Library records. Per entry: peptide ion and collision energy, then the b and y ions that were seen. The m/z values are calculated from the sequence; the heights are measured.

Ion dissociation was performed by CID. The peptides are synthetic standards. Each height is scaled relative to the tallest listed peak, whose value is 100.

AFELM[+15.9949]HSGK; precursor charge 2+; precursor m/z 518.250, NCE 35
147.11(1) y1+
204.13(6) y2+
219.11(43) b2+
288.13(1) y5++
291.17(19) y3+
344.68(2) y6++
348.16(24) b3+
373.17(1) b6++
409.20(45) y7++
428.23(25) y4+
461.24(9) b4+
482.73(57) y8++
575.26(44) y5+
608.27(7) b5+
688.34(79) y6+
745.33(17) b6+
817.39(100) y7+
832.37(14) b7+
889.39(9) b8+
964.46(2) y8+

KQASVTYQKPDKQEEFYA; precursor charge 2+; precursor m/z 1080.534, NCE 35
328.20(1) b3+
400.19(1) y3+
415.23(1) b4+
514.30(4) b5+
529.23(1) y4+
563.76(1) y9++
566.31(1) b10++
615.35(4) b6+
627.80(1) y10++
658.27(1) y5+
691.83(1) y11++
773.36(1) y12++
778.41(7) b7+
786.33(2) y6+
816.42(7) b14++
873.42(1) y14++
880.94(17) b15++
906.47(11) b8+
914.43(11) y7+
916.94(5) y15++
952.46(8) y16++
954.48(33) b16++
1016.49(100) y17++
1029.45(3) y8+
1034.56(23) b9+
1036.01(53) b17++
1126.51(21) y9+
1131.62(1) b10+
1246.64(11) b11+
1254.60(9) y10+
1374.74(4) b12+
1382.66(1) y11+
1502.80(1) b13+
1545.72(3) y12+
1631.84(1) b14+
1646.77(5) y13+
1745.84(1) y14+
1760.88(1) b15+
1832.87(3) y15+
1903.91(1) y16+

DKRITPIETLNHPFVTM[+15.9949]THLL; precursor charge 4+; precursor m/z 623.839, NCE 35
205.46(1) b5+++
237.81(1) b6+++
242.15(2) y4++
244.13(2) b2+
245.19(8) y2+
257.16(1) b4++
275.50(1) b7+++
307.68(3) b5++
315.67(1) y5++
318.52(1) b8+++
352.20(1) b9+++
356.21(9) b6++
366.19(3) y6++
382.24(3) y3+
389.90(5) b10+++
400.23(3) b3+
404.55(4) y10+++
412.75(42) b7++
415.73(7) y7++
442.56(1) y11+++
473.60(11) b12+++
477.27(24) b8++
480.26(2) y12+++
483.29(5) y4+
489.26(2) y8++
513.31(5) b4+
527.80(10) b9++
537.79(53) y9++
554.97(8) b14+++
556.95(12) y14+++
584.34(41) b10++
587.99(19) b15+++
606.32(24) y10++
614.36(28) b5+
627.00(1) y16+++
630.33(5) y5+
641.36(7) b11++
660.68(2) y17+++
663.34(17) y11++
670.69(5) b17+++
698.37(11) y18+++
704.37(8) b18+++
709.89(99) b12++
711.41(25) b6+
719.88(23) y12++
731.38(19) y6+
750.06(16) b19+++
750.41(16) y19+++
758.42(3) b13++
770.40(64) y13++
787.75(18) b20+++
824.50(9) b7+
830.44(17) y7+
834.92(100) y14++
881.49(5) b15++
891.47(12) y15++
932.01(2) b16++
939.99(15) y16++
953.54(4) b8+
977.51(6) y8+
990.52(1) y17++
1005.53(2) b17++
1047.06(3) y18++
1054.59(1) b9+
1056.05(1) b18++
1074.57(11) y9+
1124.58(1) b19++
1125.11(1) y19++
1167.67(1) b10+
1211.62(1) y10+
1281.72(1) b11+
1325.67(1) y11+
1418.78(1) b12+

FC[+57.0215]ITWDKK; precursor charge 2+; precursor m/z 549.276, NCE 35
275.21(47) y2+
308.11(50) b2+
339.18(1) y5++
390.23(7) y3+
395.73(1) y6++
421.19(13) b3+
475.74(22) y7++
476.22(22) b7++
522.24(11) b4+
576.31(14) y4+
677.36(58) y5+
708.32(4) b5+
790.45(100) y6+
823.34(49) b6+
950.48(5) y7+
951.44(10) b7+

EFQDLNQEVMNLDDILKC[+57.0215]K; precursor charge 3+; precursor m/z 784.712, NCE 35
274.66(1) y4++
277.12(1) b2+
307.14(1) y2+
331.21(1) y5++
405.18(1) b3+
435.24(1) y3+
446.23(1) y7++
520.20(1) b4+
548.32(1) y4+
559.80(4) y9++
625.32(9) y10++
633.29(1) b5+
661.41(2) y5+
674.85(3) y11++
739.37(12) y12++
747.33(1) b6+
776.43(2) y6+
803.40(15) y13++
860.42(100) y14++
875.39(1) b7+
891.46(1) y7+
916.97(24) y15++
974.48(61) y16++
1004.43(1) b8+
1004.54(1) y8+
1023.50(1) b17++
1103.50(1) b9+
1103.51(1) b18++
1112.04(1) y18++
1118.59(1) y9+
1234.54(1) b10+
1249.63(1) y10+
1348.58(1) b11+
1348.70(1) y11+
1477.74(1) y12+
1576.69(1) b13+
1804.81(1) b15+

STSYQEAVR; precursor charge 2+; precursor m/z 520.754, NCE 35
175.12(9) y1+
189.09(19) b2+
274.19(17) y2+
276.12(4) b3+
301.67(4) y5++
345.22(17) y3+
383.20(3) y6++
426.71(42) y7++
439.18(6) b4+
474.27(37) y4+
477.24(11) y8++
567.24(9) b5+
602.33(52) y5+
696.28(6) b6+
765.39(31) y6+
767.32(9) b7+
852.42(100) y7+
866.39(7) b8+
953.47(1) y8+

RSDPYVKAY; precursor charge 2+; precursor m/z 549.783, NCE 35
182.08(8) y1+
244.14(2) b2+
253.12(12) y2+
310.15(1) b5++
322.18(1) y5++
359.17(95) b3+
381.21(24) y3+
423.73(4) b7++
456.22(2) b4+
459.25(77) b8++
480.28(5) y4+
619.28(21) b5+
643.34(1) y5+
718.35(100) b6+
740.40(61) y6+
846.45(40) b7+
855.42(1) y7+
917.48(1) b8+
942.46(1) y8+

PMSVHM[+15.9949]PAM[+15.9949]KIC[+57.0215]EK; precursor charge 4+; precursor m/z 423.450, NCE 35
147.11(4) y1+
218.60(1) y3++
226.46(1) y5+++
229.10(9) b2+
275.14(6) y4++
275.47(6) y6+++
276.63(42) b5++
299.15(1) y7+++
316.13(3) b3+
331.50(11) y8+++
339.19(4) y5++
350.15(55) b6++
380.51(16) y9+++
381.51(4) b10+++
412.70(9) y6++
415.20(18) b4+
419.20(1) b11+++
426.20(2) y10+++
434.20(4) b8++
436.19(9) y3+
448.22(3) y7++
459.22(4) y11+++
472.55(3) b12+++
488.23(70) y12+++
496.75(100) y8++
507.71(4) b9++
515.56(9) b13+++
531.91(53) y13+++
549.27(11) y4+
552.26(16) b5+
570.27(28) y9++
571.76(7) b10++
628.30(9) b11++
638.80(9) y10++
677.37(3) y5+
688.33(3) y11++
699.30(5) b6+
708.32(1) b12++
731.85(2) y12++
772.84(1) b13++
796.35(1) b7+
797.37(1) y13++
824.40(2) y6+
867.39(1) b8+
895.44(1) y7+
992.49(1) y8+
1014.42(1) b9+

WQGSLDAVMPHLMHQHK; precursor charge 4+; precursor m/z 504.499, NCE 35
147.11(1) y1+
227.45(2) y5+++
265.14(1) y6+++
275.15(1) y4++
284.17(2) y2+
315.15(11) b2+
343.18(8) y8+++
372.17(4) b3+
386.86(21) y9+++
397.21(3) y6++
412.23(4) y3+
419.88(6) y10+++
443.56(16) y11+++
459.20(6) b4+
465.74(17) y7++
481.90(18) y12+++
514.27(88) y8++
519.60(8) y13+++
535.26(2) b14+++
548.61(1) y14+++
549.29(2) y4+
567.62(36) y15+++
572.28(9) b5+
579.79(100) y9++
610.30(9) y16+++
611.79(3) b11++
623.63(6) b16+++
629.32(59) y10++
664.84(36) y11++
668.33(6) b12++
680.33(3) y5+
687.31(19) b6+
722.35(26) y12++
758.35(25) b7+
793.41(2) y6+
802.38(1) b14++
822.41(1) y14++
857.42(17) b8+
866.41(1) b15++
930.47(1) y7+
988.46(1) b9+
1027.53(1) y8+

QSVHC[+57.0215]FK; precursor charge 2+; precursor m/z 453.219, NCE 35
147.11(34) y1+
216.10(27) b2+
294.18(38) y2+
296.14(35) y4++
315.17(33) b3+
345.67(29) y5++
380.17(69) b6++
389.19(61) y6++
591.27(100) y4+
612.26(17) b5+
690.34(56) y5+
759.32(38) b6+
777.37(24) y6+